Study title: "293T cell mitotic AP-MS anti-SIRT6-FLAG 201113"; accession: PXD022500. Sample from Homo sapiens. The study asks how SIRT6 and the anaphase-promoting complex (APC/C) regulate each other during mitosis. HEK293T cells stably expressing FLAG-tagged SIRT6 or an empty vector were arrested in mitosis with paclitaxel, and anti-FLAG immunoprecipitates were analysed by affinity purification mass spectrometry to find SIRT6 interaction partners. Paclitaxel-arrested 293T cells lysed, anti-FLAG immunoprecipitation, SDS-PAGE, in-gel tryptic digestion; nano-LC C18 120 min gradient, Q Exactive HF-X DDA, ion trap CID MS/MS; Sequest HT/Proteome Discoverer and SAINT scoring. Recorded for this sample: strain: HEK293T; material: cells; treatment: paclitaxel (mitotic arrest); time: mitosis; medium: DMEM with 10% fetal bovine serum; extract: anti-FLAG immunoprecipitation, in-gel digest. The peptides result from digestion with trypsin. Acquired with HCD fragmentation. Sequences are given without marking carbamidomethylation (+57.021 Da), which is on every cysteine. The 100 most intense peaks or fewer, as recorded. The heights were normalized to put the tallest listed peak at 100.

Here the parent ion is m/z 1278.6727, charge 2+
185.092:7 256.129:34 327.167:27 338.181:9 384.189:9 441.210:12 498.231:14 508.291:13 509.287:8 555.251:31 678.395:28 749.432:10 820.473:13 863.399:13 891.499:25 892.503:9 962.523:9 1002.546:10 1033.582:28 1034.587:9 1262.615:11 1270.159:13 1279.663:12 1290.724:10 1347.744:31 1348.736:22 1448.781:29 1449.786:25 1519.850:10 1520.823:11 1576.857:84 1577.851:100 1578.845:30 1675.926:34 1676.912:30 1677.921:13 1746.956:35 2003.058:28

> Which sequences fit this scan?
#1 (+42.01)-AAAAGGGGPGTAVGATGSGIAAAAAGLAVYR (probable, 90%)

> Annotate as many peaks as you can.
338.181: y2
508.291: y4
678.395: y6
749.432: y7
820.473: y8
891.499: y9
1033.582: y11
1290.724: y14
1347.744: y15
1448.781: y16
1519.850: y17
1576.857: y18
1675.926: y19
1746.956: y20
185.092: b2
256.129: b3
327.167: b4
384.189: b5
441.210: b6
498.231: b7
555.251: b8
863.399: b12-H2O
1270.159: parent-NH3++
892.503: y9 M+1
1034.587: y11 M+1
1348.736: y15 M+1
1449.786: y16 M+1
1577.851: y18 M+1
1578.845: y18 M+2